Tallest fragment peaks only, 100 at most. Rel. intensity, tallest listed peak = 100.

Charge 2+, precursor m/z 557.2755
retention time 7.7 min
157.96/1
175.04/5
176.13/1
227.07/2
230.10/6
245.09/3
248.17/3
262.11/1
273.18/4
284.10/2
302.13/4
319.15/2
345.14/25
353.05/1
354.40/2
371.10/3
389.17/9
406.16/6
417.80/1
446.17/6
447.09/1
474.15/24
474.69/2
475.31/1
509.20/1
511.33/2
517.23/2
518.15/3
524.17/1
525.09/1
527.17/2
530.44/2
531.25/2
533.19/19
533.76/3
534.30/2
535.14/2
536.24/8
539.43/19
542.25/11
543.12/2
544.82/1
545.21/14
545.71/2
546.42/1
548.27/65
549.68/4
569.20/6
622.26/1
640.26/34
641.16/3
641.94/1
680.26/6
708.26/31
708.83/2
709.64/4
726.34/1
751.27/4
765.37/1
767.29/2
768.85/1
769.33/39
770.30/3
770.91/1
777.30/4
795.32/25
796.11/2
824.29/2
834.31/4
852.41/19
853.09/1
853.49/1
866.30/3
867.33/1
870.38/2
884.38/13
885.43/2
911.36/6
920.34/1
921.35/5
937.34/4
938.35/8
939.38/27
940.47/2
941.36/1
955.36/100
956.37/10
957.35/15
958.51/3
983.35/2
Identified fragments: y1 at 175.04, y2-NH3 at 245.09, y3-NH3 at 302.13, y3 at 319.15, b1 at 345.14, y4-NH3 at 389.17, y4 at 406.16, a2 at 446.17, b2 at 474.15, b3-H2O at 527.17, b3 at 545.21, parent-H2O^2 at 548.27, y5 at 569.20, y6 at 640.26, y6 iso1 at 641.16, a4 at 680.26, b4 at 708.26, y7-H2O at 751.27, a5 at 767.29, y7 at 769.33, y7 iso1 at 770.30, b5-H2O at 777.30, b5 at 795.32, b6-H2O at 834.31, b6 at 852.41, a7 at 911.36, b7-H2O at 921.35, b7 at 939.38, b7 iso1 at 940.47
Match: [+229.1629]-DEAYSGSR
Conf.: almost certain, 99%
Modified residues: a TMT 6/10/11-plex tag on the N-terminus; Molecular formula: C43[13C]4H73N12[15N]O18; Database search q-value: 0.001; Species: Escherichia coli; Termini: one end was not made by the enzyme

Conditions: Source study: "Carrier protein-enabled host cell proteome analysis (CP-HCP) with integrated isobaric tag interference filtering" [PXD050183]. Material from Escherichia coli was analysed. Sample conditions: strain: DH5-alpha; material: cell lysate digest; medium: LB broth. Cleavage enzyme: trypsin. These are CID spectra acquired on Orbitrap Fusion. Fragment m/z values are accurate only to about 0.5.